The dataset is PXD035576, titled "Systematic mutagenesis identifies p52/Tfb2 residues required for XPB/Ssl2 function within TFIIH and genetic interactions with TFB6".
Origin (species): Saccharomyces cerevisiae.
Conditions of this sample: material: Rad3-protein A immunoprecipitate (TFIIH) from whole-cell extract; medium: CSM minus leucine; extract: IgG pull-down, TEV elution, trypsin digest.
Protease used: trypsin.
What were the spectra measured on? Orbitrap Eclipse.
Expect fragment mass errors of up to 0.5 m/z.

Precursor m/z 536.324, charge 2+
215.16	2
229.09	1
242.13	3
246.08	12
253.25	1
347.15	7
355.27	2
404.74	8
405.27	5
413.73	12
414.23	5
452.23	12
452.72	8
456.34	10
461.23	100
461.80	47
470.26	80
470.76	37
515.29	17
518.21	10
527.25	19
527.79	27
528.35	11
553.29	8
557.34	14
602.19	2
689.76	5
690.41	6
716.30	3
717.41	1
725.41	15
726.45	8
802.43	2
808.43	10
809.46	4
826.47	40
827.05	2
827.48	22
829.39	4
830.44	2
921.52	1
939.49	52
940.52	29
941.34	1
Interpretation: IQLEKITNL (prob. 0.95)
Molecular formula: C48H86N12O15
Share of listed intensity explained: 25%
Cleavages seen: 4 of 8
Protein: Intracellular protein transport protein USO1 (USO1, P25386)
Residues: 1314-1322
Protein's organism: Saccharomyces cerevisiae
Residues whose order the peaks leave open: I1-Q2, E4-I6, N8-L9
Explained peaks: 246.08 [y2 +NL] | 347.15 [y3 +T] | 242.13 [b2 +IQ] | 355.27 [b3 +L] | 725.41 [b6 +EKI] | 826.47 [b7 +T] | 413.73 [b7^2] | 229.09 [y2-17] | 808.43 [b7-18] | 470.76 [b8^2 or y8-18^2] | 527.25 [p-18^2] | 726.45 [b6 iso1]